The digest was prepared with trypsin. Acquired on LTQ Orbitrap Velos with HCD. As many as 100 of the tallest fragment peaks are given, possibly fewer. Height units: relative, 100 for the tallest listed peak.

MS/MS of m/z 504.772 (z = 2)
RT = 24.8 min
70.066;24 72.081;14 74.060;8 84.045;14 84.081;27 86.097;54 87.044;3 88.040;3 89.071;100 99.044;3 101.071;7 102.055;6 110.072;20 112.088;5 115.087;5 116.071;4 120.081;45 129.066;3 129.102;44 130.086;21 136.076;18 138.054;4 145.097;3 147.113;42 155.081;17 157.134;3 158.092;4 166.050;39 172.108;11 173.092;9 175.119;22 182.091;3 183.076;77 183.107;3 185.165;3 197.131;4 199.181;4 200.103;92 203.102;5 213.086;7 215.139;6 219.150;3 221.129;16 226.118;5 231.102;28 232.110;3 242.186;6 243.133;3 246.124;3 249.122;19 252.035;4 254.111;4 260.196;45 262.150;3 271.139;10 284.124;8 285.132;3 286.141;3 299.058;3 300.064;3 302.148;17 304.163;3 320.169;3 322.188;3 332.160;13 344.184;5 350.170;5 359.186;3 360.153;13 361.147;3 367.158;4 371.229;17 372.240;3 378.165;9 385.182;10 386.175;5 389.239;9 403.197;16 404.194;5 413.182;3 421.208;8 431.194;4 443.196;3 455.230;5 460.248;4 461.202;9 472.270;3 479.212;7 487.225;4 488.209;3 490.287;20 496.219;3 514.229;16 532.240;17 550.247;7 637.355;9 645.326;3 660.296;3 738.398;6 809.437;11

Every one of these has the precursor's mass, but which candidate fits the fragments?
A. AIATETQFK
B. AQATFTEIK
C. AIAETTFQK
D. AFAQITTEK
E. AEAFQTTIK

The answer is AQATFTEIK, option B. The matched b and y ions number 2 for A, 9 for B, 2 for C, 1 for D and 2 for E.

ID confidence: very high
Identified fragments: immonium T = 74.06 | immonium E-H2O = 84.05 | immonium K-NH3 = 84.08 | immonium L/I = 86.10 | immonium Q = 101.07 | immonium E = 102.06 | immonium F = 120.08 | y1-H2O = 129.10 | y1-NH3 = 130.09 | y1 = 147.11 | a2 = 172.11 | b2-H2O = 182.09 | b2-NH3 = 183.08 | b2 = 200.10 | y2-H2O = 242.19 | b3-NH3 = 254.11 | y2 = 260.20 | b3 = 271.14 | int(TFT-H2O) = 332.16 | int(TEI) = 344.18 | int(TFT) = 350.17 | int(FTE-H2O) = 360.15 | y3-H2O = 371.23 | int(FTE) = 378.17 | y3 = 389.24 | int(ATFT) = 421.21 | y8-H2O++ = 460.25 | int(TFTE) = 479.21 | y4 = 490.29 | y5 = 637.36 | y6 = 738.40 | y7 = 809.44